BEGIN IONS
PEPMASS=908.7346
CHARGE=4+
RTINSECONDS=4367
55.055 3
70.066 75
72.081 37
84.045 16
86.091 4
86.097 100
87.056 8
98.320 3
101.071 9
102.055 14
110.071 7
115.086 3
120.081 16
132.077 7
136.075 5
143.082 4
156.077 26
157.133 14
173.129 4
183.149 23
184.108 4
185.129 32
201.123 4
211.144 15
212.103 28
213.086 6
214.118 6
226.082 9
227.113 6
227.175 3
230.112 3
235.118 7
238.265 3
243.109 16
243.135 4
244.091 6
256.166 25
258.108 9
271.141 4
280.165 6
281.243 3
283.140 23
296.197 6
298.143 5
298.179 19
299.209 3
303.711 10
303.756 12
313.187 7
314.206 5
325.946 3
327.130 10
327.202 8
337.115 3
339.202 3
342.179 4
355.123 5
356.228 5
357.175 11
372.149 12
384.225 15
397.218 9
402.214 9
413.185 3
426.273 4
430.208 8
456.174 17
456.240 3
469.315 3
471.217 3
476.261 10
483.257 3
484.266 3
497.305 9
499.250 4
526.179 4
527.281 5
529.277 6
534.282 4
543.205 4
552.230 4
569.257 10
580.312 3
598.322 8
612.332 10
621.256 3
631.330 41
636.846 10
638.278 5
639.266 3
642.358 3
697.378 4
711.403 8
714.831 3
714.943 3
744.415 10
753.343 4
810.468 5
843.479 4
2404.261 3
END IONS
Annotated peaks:
- 156.077: y1 +H
- 227.113: y2 +A
- 397.218: y4 +VA
- 534.282: y5 +H
- 631.330: y6 +P
- 744.415: y7 +L
- 843.479: y8 +V
- 636.846: y12(2+)
- 185.129: b2 +IA
- 256.166: b3 +A
- 327.202: b4 +A
- 384.225: b5 +G
- 497.305: b6 +L
- 612.332: b7 +D
- 711.403: b8 +V
- 810.468: b9 +V
- 157.133: a2
- 299.209: a4
- 356.228: a5
- 469.315: a6
- 115.086: int AA-CO
- 143.082: int AA
- 173.129: int IS-CO
- 183.149: int PI-CO
- 184.108: int PN-CO
- 201.123: int IS
- 211.144: int PI
- 212.103: int PN
- 213.086: int PD
- 214.118: int VN
- 226.082: int NE-H2O
- 227.175: int LL
- 230.112: int QE-CO
- 235.118: int PH
- 243.109: int NQ
- 243.135: int EL
- 244.091: int NE
- 258.108: int QE
- 271.141: int AAAG
- 283.140: int PNA
- 296.197: int LLS-H2O
- 313.187: int VVN
- 314.206: int LLS
- 327.130: int PDN
- 342.179: int VNQ
- 357.175: int NEL
- 372.149: int NQE
- 430.208: int PNAF
- 456.174: int PDNE
- 471.217: int VNQE
- 476.261: int PHVAA
- 529.277: int PNAFV
- 569.257: int PDNEL
- 642.358: int PNAFVL
- 70.066: immonium P
- 72.081: immonium V
- 84.045: immonium E-H2O
- 86.097: immonium L/I
- 87.056: immonium N
- 101.071: immonium Q
- 102.055: immonium E
- 110.071: immonium H
- 120.081: immonium F
Interpretation: IAAAGLDVVNQEPISPDNELLSLPNAFVLPHVAAH
Estimated confidence: fairly confident
Mods: none
Molecular formula: C164H259N43O50
Theoretical neutral mass: 3630.9046 Da
Bonds covered: 16 of 34
Peptide ends: one end was not made by the enzyme
Order taken from the database: I1-A2, N10-L23, P24-F27, V32-A33

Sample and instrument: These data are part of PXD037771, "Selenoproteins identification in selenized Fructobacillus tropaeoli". Source species: Fructobacillus tropaeoli. The digestion used trypsin. Measured on Q Exactive HF (HCD).